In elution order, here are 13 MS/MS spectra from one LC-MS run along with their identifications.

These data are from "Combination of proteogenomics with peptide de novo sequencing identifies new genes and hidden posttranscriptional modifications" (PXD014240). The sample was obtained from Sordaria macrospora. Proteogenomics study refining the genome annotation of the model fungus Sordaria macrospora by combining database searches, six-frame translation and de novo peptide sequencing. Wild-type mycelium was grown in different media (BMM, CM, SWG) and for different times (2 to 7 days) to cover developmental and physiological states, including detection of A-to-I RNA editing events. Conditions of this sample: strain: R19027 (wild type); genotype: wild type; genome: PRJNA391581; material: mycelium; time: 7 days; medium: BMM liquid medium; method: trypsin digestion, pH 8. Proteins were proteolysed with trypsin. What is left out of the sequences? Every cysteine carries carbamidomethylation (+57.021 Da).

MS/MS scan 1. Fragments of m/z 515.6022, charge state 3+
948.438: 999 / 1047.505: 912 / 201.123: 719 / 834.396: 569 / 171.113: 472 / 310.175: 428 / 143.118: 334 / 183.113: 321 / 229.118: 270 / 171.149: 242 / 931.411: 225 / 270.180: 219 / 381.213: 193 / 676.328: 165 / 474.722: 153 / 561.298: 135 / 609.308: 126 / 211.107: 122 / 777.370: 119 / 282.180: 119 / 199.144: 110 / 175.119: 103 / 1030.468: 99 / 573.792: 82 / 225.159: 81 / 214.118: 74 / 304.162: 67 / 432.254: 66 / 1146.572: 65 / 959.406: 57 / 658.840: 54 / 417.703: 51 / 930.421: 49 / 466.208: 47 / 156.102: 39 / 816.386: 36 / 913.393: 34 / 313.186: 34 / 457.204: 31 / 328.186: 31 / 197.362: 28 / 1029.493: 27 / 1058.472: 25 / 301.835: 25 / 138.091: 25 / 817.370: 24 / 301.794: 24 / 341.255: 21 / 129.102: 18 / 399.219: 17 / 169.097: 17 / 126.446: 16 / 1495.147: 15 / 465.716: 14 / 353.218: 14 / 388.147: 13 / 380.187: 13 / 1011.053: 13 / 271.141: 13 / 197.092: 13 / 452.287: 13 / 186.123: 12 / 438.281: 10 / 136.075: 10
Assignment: EVVAVVNGTDEKER (confidence 0.99)
Precursor mass error: +0.4 ppm; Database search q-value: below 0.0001
Fragment matches: {"int VA-28": 143.12, "int VA": 171.11, "int VV-28": 171.15, "y1": 175.12, "int VN-28": 186.12, "int VV": 199.14, "a2": 201.12, "b2-18": 211.11, "int VN": 214.12, "b2": 229.12, "int VVA": 270.18, "int VNG": 271.14, "y2": 304.16, "b3-18": 310.18, "int VVN": 313.19, "b3": 328.19, "y6-18^2+": 380.19, "b4-18": 381.21, "int NGTD": 388.15, "b4": 399.22, "y7^2+": 417.70, "y3": 432.25, "y8-18^2+": 465.72, "y8-17^2+": 466.21, "y8^2+": 474.72, "y4": 561.30, "y10^2+": 573.79, "y11^2+": 609.31, "y12^2+": 658.84, "y5": 676.33, "y6": 777.37, "y7-18": 816.39, "y7-17": 817.37, "y7": 834.40, "y8-18": 930.42, "y8-17": 931.41, "y8": 948.44, "y9-18": 1029.49, "y9-17": 1030.47, "y9": 1047.51, "y10": 1146.57}

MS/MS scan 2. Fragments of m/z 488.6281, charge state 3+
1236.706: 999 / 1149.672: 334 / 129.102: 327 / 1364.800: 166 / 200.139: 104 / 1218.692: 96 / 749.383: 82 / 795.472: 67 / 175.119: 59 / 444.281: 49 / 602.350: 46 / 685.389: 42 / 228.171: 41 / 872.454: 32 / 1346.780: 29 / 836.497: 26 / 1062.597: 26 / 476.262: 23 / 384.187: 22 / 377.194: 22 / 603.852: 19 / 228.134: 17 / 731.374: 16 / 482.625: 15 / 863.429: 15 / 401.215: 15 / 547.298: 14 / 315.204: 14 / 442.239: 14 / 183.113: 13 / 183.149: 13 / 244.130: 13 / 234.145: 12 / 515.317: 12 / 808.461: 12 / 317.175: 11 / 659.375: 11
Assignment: VKSPTRPIALPER (confidence 0.99)
Precursor mass error: +0.3 ppm; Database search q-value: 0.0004
Fragment matches: {"y1": 175.12, "b2": 228.17, "b3": 315.20, "y3-17": 384.19, "y3": 401.22, "int SPTR": 442.24, "prec-18^3+": 482.63, "y7": 795.47, "y10": 1149.67, "y11-18": 1218.69, "y11": 1236.71, "y12-18": 1346.78, "y12": 1364.80}

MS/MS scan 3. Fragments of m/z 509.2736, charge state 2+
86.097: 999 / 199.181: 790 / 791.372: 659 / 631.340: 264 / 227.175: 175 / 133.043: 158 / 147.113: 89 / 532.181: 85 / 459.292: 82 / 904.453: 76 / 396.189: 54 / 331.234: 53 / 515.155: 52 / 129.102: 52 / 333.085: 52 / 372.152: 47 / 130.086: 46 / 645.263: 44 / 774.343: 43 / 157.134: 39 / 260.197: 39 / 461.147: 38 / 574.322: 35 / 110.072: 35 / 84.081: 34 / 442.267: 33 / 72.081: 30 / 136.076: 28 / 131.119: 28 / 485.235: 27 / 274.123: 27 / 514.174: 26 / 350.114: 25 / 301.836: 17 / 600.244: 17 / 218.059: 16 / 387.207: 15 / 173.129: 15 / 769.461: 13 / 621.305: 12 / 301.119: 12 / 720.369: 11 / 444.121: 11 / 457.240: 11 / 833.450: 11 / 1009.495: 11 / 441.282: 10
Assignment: LLCGDQALK (confidence 0.99)
Precursor mass error: +0.2 ppm; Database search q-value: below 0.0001
Fragment matches: {"K-17 immonium": 84.08, "L/I immonium": 86.10, "y1-18": 129.10, "y1-17": 130.09, "C(cam) immonium": 133.04, "y1": 147.11, "a2": 199.18, "int CG": 218.06, "b2": 227.18, "y2": 260.20, "int LC": 274.12, "y3": 331.23, "int CGD": 333.09, "int GDQA": 372.15, "b3": 387.21, "y7^2+": 396.19, "y4-18": 441.28, "y4-17": 442.27, "y4": 459.29, "int CGDQ": 461.15, "y5": 574.32, "y6": 631.34, "y7-17": 774.34, "y7": 791.37, "y8": 904.45}

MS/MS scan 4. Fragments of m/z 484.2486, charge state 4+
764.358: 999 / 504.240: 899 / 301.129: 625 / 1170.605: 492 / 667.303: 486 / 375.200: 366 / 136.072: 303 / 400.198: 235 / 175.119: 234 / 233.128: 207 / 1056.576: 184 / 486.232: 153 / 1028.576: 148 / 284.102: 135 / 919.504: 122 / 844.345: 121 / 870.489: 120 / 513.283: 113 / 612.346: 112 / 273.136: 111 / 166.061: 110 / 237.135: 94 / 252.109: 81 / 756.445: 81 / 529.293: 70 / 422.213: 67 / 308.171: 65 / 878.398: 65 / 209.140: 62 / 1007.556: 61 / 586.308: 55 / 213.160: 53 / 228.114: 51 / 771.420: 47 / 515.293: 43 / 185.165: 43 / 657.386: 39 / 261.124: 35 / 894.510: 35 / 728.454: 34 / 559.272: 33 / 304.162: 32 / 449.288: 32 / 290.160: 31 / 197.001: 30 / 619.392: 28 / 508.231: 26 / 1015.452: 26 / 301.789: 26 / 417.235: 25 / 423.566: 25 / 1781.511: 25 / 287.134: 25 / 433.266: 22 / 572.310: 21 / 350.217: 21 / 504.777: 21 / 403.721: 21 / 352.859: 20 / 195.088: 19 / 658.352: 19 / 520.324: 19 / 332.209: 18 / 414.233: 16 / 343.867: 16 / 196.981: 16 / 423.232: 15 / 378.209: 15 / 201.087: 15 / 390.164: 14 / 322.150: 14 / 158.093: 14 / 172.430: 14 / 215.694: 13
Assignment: YHVLVHGLHNPYEAER (confidence 0.99)
Precursor mass error: +3.0 ppm; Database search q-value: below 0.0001
Fragment matches: {"y1-17": 158.09, "y1": 175.12, "int VL-28": 185.17, "int HG": 195.09, "int EA": 201.09, "int HV-28": 209.14, "int VL": 213.16, "int PY-28": 233.13, "int HV": 237.14, "int HN": 252.11, "int PY": 261.12, "a2": 273.14, "y2-17": 287.13, "b2": 301.13, "y2": 304.16, "int HGL": 308.17, "int HVL": 350.22, "b9^3+": 352.86, "y3": 375.20, "int PYE": 390.16, "b3": 400.20, "b7^2+": 403.72, "int GLHN": 422.21, "b11^3+": 423.23, "int HVLV": 449.29, "y4-18": 486.23, "y4": 504.24, "y8^2+": 508.23, "b4": 513.28, "b5": 612.35, "y5": 667.30, "y6": 764.36, "y7": 878.40, "b8": 919.50, "y8": 1015.45, "a9": 1028.58, "b9": 1056.58, "b10": 1170.61}

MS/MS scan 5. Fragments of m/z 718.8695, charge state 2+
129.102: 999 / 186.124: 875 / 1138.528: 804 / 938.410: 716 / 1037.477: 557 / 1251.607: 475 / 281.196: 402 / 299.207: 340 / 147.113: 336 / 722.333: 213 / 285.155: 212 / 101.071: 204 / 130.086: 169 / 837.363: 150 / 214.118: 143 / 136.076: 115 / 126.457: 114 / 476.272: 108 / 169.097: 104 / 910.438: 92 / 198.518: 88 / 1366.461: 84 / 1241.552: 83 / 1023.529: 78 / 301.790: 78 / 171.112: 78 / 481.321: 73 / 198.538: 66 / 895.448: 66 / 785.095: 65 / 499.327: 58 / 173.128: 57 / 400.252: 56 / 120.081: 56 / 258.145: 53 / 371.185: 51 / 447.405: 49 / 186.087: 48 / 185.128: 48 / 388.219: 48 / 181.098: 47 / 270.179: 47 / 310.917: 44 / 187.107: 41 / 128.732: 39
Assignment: GKITVTDMDSIEK (confidence 0.99)
Precursor mass error: +1.1 ppm; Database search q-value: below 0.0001
Fragment matches: {"y1-18": 129.10, "y1-17": 130.09, "y1": 147.11, "b2-17": 169.10, "b2": 186.12, "y2-18": 258.15, "b3-18": 281.20, "b3": 299.21, "b4": 400.25, "y4": 476.27, "b5-18": 481.32, "b5": 499.33, "y6": 722.33, "y7": 837.36, "y8": 938.41, "y9": 1037.48, "y10": 1138.53, "y11": 1251.61}

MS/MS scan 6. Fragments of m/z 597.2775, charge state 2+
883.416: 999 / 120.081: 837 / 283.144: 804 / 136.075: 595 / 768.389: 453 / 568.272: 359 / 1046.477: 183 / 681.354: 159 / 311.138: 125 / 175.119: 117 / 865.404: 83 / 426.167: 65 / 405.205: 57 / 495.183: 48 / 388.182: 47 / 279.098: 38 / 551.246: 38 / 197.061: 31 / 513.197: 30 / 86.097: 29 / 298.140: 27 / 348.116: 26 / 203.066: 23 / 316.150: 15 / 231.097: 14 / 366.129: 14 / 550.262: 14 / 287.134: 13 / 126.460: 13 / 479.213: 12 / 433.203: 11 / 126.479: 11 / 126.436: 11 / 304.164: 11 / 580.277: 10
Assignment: FYDSIYTER (confidence 0.99)
Precursor mass error: +0.3 ppm; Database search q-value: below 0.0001
Fragment matches: {"L/I immonium": 86.10, "F immonium": 120.08, "Y immonium": 136.08, "y1": 175.12, "int DS": 203.07, "int TE": 231.10, "int YD": 279.10, "a2": 283.14, "y2-17": 287.13, "int DSI-18": 298.14, "y2": 304.16, "b2": 311.14, "int DSI": 316.15, "int YDS-18": 348.12, "int YDS": 366.13, "y3-17": 388.18, "y3": 405.21, "b3": 426.17, "y7-18^2+": 433.20, "int YDSI": 479.21, "b4-18": 495.18, "b4": 513.20, "y4-18": 550.26, "y4-17": 551.25, "y4": 568.27, "y5": 681.35, "y6": 768.39, "y7-18": 865.40, "y7": 883.42, "y8": 1046.48}

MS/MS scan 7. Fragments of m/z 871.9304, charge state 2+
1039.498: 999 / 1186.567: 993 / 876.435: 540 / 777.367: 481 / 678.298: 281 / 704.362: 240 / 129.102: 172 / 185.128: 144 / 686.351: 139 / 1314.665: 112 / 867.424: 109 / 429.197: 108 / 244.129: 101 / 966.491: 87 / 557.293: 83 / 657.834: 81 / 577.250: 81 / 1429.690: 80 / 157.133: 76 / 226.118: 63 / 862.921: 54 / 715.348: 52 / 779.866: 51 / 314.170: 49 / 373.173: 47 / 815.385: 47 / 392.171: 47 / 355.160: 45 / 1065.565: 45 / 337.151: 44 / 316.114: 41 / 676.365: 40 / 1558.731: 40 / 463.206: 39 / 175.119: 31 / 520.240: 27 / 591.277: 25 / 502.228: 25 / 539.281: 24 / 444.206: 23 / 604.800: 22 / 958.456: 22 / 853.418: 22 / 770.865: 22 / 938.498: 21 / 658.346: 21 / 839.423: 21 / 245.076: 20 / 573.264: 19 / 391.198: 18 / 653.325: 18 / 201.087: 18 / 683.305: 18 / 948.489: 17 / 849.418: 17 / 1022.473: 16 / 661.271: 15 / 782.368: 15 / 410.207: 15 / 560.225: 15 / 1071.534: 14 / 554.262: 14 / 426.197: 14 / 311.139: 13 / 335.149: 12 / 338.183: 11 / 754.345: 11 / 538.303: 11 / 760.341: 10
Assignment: LAEDKFYVVTNAGCR (confidence 0.99)
Precursor mass error: +0.3 ppm; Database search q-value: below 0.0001
Fragment matches: {"a2": 157.13, "y1": 175.12, "b2": 185.13, "int AE": 201.09, "int DK": 244.13, "int ED": 245.08, "int FY": 311.14, "b3": 314.17, "int AED": 316.11, "y2": 335.15, "int EDK-18": 355.16, "int EDK": 373.17, "int DKF": 391.20, "y3": 392.17, "int FYV": 410.21, "b4": 429.20, "int AEDK": 444.21, "y4": 463.21, "int EDKF": 520.24, "int KFYV": 538.30, "b5-18": 539.28, "int DKFY": 554.26, "b5": 557.29, "y5-17": 560.23, "y5": 577.25, "y11^2+": 657.83, "y6-17": 661.27, "a6": 676.37, "y6": 678.30, "b6-18": 686.35, "b6": 704.36, "y12^2+": 715.35, "y7-17": 760.34, "y13-18^2+": 770.87, "y7": 777.37, "y13^2+": 779.87, "y14^2+": 815.39, "b7-18": 849.42, "prec-18^2+": 862.92, "b7": 867.42, "y8": 876.44, "a8": 938.50, "b8-18": 948.49, "b8": 966.49, "y9-17": 1022.47, "y9": 1039.50, "b9": 1065.57, "y10": 1186.57, "y11": 1314.67, "y12": 1429.69, "y13": 1558.73}

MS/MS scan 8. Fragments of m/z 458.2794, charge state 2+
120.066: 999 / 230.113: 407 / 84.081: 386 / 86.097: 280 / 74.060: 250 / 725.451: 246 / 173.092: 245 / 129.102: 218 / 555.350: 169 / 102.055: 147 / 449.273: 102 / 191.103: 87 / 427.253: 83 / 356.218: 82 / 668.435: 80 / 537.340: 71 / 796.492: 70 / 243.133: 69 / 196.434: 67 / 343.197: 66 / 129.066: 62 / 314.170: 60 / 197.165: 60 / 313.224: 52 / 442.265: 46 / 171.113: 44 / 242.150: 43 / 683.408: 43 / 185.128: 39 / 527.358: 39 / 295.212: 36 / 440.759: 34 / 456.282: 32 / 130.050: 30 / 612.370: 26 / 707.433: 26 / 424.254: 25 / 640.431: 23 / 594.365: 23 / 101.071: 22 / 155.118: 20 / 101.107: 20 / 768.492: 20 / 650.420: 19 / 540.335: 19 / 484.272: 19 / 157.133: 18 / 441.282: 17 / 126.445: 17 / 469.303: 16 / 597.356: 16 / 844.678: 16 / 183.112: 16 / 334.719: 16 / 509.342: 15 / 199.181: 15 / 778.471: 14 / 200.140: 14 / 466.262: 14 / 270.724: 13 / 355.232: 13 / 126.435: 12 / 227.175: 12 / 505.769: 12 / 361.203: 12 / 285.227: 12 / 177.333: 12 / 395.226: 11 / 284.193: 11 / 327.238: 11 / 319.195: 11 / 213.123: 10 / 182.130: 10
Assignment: KALELLGAT (confidence 0.99)
Precursor mass error: +0.6 ppm; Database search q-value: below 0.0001
Fragment matches: {"T immonium": 74.06, "K-17 immonium": 84.08, "L/I immonium": 86.10, "int GA-28": 101.07, "a1": 101.11, "y1-18": 102.06, "y1": 120.07, "int GA": 129.07, "int AL-28": 157.13, "int LG": 171.11, "y2-18": 173.09, "b2-18": 182.13, "b2-17": 183.11, "int AL": 185.13, "y2": 191.10, "int LL-28": 199.18, "b2": 200.14, "b4-17^2+": 213.12, "int LL": 227.18, "y3-18": 230.11, "int LGA": 242.15, "int LE": 243.13, "a3": 285.23, "b3-18": 295.21, "b3": 313.22, "int ALE": 314.17, "b6^2+": 334.72, "y4-18": 343.20, "int LLGA": 355.23, "int LEL": 356.22, "y4": 361.20, "b4-18": 424.25, "int ALEL": 427.25, "b4": 442.27, "prec-18^2+": 449.27, "y5-18": 456.28, "int LELL": 469.30, "a5": 527.36, "b5-18": 537.34, "b5": 555.35, "b6-18": 650.42, "b6": 668.44, "b7": 725.45, "b8": 796.49}

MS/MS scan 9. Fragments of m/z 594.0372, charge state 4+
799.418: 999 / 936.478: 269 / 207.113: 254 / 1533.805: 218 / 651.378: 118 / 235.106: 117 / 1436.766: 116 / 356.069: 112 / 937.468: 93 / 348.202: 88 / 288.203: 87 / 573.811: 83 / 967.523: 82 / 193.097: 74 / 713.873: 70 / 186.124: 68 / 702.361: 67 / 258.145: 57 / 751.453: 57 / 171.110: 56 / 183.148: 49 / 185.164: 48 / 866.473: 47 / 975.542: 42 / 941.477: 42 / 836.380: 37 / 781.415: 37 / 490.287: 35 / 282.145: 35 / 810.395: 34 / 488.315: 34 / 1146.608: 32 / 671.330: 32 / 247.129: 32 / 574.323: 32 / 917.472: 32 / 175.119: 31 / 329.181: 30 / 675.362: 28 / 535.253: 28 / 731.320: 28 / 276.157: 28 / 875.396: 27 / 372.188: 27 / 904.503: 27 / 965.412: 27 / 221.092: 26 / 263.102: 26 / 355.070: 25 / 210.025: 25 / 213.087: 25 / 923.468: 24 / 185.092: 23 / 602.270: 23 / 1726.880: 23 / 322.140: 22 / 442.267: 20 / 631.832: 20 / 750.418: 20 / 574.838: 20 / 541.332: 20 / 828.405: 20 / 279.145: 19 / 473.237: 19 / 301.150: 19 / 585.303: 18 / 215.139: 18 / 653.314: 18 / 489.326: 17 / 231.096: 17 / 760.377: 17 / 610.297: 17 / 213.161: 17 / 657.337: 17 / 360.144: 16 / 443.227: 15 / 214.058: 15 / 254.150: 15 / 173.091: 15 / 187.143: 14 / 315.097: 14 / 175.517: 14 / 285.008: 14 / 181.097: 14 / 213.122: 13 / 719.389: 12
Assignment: YAGKDATEEFDPIHPPDTLEK (confidence 0.99)
Precursor mass error: +1.0 ppm; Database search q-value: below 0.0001
Fragment matches: {"int AT": 173.09, "int DP-28": 185.09, "int GK": 186.12, "int TL-28": 187.14, "a2": 207.11, "int DP": 213.09, "int TL": 215.14, "int TE": 231.10, "b2": 235.11, "y2-18": 258.15, "int FD": 263.10, "y2": 276.16, "int GKD": 301.15, "int PIH": 348.20, "int AGKD": 372.19, "int FDPI": 473.24, "y4": 490.29, "b5": 535.25, "y10^2+": 573.81, "int PPDTLE": 653.31, "int PIHPPD": 657.34, "y6": 702.36, "y13-18^2+": 760.38, "y7-18": 781.42, "y7": 799.42, "b8": 836.38, "y8": 936.48, "b9": 965.41, "y10": 1146.61}

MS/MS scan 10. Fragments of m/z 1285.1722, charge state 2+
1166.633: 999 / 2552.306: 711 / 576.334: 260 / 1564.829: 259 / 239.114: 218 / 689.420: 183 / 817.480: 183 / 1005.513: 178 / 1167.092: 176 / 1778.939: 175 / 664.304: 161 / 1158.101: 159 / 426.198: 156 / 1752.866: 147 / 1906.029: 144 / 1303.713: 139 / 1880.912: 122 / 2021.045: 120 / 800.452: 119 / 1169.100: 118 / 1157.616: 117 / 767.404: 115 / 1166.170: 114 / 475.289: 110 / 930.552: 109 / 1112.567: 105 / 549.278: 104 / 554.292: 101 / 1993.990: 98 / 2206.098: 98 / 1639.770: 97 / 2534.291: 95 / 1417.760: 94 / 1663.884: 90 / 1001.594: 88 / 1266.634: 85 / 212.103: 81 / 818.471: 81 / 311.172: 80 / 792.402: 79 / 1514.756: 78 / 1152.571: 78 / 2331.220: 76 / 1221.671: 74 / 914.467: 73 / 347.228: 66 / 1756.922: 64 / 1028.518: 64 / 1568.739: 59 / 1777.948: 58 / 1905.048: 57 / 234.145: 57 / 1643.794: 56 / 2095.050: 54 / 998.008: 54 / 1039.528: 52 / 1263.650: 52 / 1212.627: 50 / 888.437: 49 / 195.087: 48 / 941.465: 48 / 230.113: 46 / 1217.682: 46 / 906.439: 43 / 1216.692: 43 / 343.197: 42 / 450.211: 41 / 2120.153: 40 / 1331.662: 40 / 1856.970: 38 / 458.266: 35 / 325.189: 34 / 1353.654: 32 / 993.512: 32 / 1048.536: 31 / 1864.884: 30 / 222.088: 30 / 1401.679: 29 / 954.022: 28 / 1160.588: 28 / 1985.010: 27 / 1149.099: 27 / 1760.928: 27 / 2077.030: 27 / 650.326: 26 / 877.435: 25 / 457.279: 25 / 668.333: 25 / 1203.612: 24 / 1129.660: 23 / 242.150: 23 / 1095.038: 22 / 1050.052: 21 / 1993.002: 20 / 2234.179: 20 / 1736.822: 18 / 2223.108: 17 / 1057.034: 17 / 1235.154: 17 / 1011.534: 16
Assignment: THPNVDKNVFNSSQAIQLTQISK (confidence 0.99)
Precursor mass error: +0.1 ppm; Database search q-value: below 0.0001
Fragment matches: {"int PN": 212.10, "int TQ": 230.11, "y2": 234.15, "b2": 239.11, "int IQ": 242.15, "int PNV": 311.17, "int VDK": 343.20, "y3": 347.23, "int PNVD": 426.20, "b4": 450.21, "y4-18": 457.28, "y4-17": 458.27, "y4": 475.29, "b5": 549.28, "int PNVDK": 554.29, "y5": 576.33, "b6": 664.30, "b12-18^2+": 668.33, "y6": 689.42, "b7": 792.40, "y7-17": 800.45, "y7": 817.48, "b8-18": 888.44, "b8": 906.44, "y8": 930.55, "y9": 1001.59, "b9": 1005.51, "b19-17^2+": 1039.53, "y10": 1129.66, "b10": 1152.57, "y21-17^2+": 1157.62, "b22-17^2+": 1203.61, "y11": 1216.69, "b11": 1266.63, "y12": 1303.71, "b12": 1353.65, "y13": 1417.76, "y14": 1564.83, "b14": 1568.74, "b15": 1639.77, "y15": 1663.88, "b16": 1752.87, "y16-17": 1760.93, "y16": 1777.95, "b17": 1880.91, "y17": 1906.03, "b18": 1993.99, "y18": 2021.05, "b19-18": 2077.03, "b19": 2095.05, "y19": 2120.15, "b20-17": 2206.10, "b20": 2223.11, "y20": 2234.18, "y21": 2331.22}

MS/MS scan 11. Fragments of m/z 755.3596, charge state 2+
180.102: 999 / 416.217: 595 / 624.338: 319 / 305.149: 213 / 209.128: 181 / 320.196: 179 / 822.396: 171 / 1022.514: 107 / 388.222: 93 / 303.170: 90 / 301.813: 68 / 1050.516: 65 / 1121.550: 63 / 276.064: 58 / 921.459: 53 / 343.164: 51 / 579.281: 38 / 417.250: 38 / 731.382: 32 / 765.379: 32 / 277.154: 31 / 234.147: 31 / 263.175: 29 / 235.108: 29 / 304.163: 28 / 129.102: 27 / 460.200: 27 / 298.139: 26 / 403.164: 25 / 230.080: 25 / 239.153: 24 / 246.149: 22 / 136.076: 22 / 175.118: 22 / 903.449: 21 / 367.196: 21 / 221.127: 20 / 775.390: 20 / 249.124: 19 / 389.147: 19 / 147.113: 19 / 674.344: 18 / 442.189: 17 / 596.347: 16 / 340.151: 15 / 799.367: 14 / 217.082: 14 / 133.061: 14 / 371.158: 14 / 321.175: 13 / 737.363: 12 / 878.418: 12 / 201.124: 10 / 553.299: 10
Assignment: DCIAFQTGEALER (confidence 0.90)
Precursor mass error: +7.7 ppm; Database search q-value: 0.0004
Fragment matches: {"y1": 175.12, "b2": 276.06, "y2": 304.16, "b3": 389.15, "y6": 674.34, "y7": 775.39, "y8": 903.45, "y9": 1050.52, "y10": 1121.55}

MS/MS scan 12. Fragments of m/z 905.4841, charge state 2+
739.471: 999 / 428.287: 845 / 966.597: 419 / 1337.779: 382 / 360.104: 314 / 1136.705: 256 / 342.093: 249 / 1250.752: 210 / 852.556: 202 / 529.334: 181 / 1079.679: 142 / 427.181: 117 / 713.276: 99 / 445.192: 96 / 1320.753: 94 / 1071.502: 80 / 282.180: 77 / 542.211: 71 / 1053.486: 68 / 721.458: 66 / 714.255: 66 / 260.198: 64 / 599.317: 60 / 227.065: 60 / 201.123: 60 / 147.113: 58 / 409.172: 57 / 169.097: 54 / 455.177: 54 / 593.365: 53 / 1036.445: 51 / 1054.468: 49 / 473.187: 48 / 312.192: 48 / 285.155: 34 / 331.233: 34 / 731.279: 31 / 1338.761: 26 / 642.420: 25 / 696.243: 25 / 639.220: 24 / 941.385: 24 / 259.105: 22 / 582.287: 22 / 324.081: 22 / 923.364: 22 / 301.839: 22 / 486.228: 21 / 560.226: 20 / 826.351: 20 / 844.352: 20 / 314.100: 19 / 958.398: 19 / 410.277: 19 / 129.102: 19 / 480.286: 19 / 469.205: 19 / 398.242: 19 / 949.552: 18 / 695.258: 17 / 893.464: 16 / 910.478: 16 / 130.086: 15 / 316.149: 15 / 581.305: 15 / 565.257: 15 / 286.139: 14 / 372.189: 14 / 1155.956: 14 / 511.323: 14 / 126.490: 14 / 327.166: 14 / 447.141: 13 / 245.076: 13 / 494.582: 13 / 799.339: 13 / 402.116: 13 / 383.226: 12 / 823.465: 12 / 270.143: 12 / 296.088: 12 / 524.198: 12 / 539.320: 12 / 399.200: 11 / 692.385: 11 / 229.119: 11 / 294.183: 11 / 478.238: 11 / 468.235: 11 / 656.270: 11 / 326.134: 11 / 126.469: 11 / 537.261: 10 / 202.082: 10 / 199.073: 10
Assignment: EDDISNGLNLPLTPALK (confidence 0.99)
Precursor mass error: +0.9 ppm; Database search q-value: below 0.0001
Fragment matches: {"y1-18": 129.10, "y1-17": 130.09, "y1": 147.11, "int PA": 169.10, "int IS": 201.12, "int SN": 202.08, "b2-18": 227.07, "int DI": 229.12, "b2": 245.08, "int SNG": 259.11, "y2": 260.20, "int TPA": 270.14, "int PAL": 282.18, "int NGL": 285.16, "int PLT-18": 294.18, "int PLT": 312.19, "int DIS": 316.15, "y3": 331.23, "b3-18": 342.09, "b3": 360.10, "int ISNG": 372.19, "int LTPA": 383.23, "int GLNL": 398.24, "int NGLN": 399.20, "y4-18": 410.28, "y4": 428.29, "a4": 445.19, "b4-18": 455.18, "b4": 473.19, "y5-18": 511.32, "y5": 529.33, "b5-18": 542.21, "b5": 560.23, "int PLTPAL": 593.37, "y6": 642.42, "b7-18": 713.28, "b7-17": 714.26, "y7-18": 721.46, "b7": 731.28, "y7": 739.47, "b8-18": 826.35, "y8": 852.56, "b9-17": 941.39, "b9": 958.40, "y9": 966.60, "b10-18": 1053.49, "b10-17": 1054.47, "b10": 1071.50, "y10": 1079.68, "y11": 1136.71, "y12": 1250.75, "y13-17": 1320.75, "y13": 1337.78}

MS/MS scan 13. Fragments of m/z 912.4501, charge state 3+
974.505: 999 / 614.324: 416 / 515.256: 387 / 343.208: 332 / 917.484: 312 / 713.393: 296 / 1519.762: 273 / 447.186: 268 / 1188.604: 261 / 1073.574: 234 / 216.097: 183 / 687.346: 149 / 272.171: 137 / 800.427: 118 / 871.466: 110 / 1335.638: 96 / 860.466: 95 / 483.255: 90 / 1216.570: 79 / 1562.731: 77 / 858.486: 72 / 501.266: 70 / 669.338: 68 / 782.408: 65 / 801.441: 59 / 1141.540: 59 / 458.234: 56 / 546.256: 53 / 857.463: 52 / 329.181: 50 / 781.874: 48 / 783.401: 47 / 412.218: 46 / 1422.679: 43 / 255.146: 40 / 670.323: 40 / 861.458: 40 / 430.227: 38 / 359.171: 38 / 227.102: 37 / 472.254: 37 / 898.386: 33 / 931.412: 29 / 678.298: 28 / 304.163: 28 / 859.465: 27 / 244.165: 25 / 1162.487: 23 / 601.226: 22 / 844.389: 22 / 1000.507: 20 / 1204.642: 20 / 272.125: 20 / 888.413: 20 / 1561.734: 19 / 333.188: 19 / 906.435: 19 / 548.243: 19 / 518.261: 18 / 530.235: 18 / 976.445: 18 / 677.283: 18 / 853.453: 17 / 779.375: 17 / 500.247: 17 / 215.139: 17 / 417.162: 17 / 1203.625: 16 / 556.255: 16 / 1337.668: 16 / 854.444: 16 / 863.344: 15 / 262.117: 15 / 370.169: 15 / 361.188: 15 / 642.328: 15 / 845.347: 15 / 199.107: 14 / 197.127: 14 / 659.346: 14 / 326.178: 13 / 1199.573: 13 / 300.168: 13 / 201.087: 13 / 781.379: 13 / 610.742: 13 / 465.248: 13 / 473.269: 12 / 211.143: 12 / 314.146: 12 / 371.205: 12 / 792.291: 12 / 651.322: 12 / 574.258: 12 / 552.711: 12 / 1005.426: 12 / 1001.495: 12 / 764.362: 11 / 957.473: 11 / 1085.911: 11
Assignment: SQITAWLAEDTPSFDVGGFVVGDAPR (confidence 0.99)
Precursor mass error: +1.7 ppm; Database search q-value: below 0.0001
Fragment matches: {"int IT-18": 197.13, "int TP": 199.11, "int AE": 201.09, "int IT": 215.14, "b2": 216.10, "y2-17": 255.15, "int GGF": 262.12, "int DVG": 272.13, "y2": 272.17, "int WL": 300.17, "int GFV": 304.16, "y3-17": 326.18, "b3": 329.18, "y3": 343.21, "int TAW": 359.17, "int VGGF": 361.19, "int AWL": 371.21, "b4-18": 412.22, "int AEDT": 417.16, "b4": 430.23, "int PSFD": 447.19, "y4": 458.23, "int ITAW": 472.25, "a5": 473.27, "b5-18": 483.26, "int WLAE": 500.25, "b5": 501.27, "y5": 515.26, "int PSFDV": 546.26, "y6": 614.32, "a6": 659.35, "b6-18": 669.34, "b6-17": 670.32, "b6": 687.35, "y7": 713.39, "b7-17": 783.40, "b7": 800.43, "b8-18": 853.45, "b8-17": 854.44, "y8": 860.47, "b8": 871.47, "prec-18^3+": 906.44, "y9": 917.48, "y10-17": 957.47, "y10": 974.51, "b9": 1000.51, "y11": 1073.57, "y12": 1188.60, "y15": 1519.76}